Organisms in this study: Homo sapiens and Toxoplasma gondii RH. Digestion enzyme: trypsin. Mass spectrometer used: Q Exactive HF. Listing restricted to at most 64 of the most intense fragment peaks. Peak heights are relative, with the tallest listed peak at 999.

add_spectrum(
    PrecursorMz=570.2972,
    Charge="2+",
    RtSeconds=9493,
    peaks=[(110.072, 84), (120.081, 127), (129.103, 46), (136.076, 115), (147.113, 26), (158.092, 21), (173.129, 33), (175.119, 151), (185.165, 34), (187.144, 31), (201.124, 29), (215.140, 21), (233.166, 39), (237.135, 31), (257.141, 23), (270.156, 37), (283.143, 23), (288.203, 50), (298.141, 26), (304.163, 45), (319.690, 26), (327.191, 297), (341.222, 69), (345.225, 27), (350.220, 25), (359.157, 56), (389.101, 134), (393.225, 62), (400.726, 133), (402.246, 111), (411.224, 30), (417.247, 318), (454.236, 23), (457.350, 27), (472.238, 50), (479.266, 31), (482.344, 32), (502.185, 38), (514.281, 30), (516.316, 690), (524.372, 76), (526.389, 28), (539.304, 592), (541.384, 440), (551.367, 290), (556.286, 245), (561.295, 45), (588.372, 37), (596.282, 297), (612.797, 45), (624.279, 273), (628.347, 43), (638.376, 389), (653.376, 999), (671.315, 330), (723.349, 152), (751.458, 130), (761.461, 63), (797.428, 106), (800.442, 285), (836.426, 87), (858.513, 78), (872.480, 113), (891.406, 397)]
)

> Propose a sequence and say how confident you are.
1. (pyro)-QDLFHVIER - 99%

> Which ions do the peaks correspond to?
110.07: imm H | 120.08: imm F | 158.09: y1-NH3 | 175.12: y1 | 237.14: internal HV | 304.16: y2 | 327.19: y5++ | 350.22: internal HVI | 400.73: y6++ | 417.25: y3 | 479.27: internal HVIE | 516.32: y4 | 561.30: p-H2O++ | 596.28: a5 | 624.28: b5 | 653.38: y5 | 723.35: b6 | 800.44: y6 | 836.43: b7

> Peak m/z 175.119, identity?
At m/z 175.119 the ion is y1, which denotes the last residue (R), charge 1+.

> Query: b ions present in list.
b5, b6 and b7.

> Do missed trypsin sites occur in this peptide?
No.

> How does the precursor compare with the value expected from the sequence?
Error in ppm: +2.4 (calculated m/z 570.2958).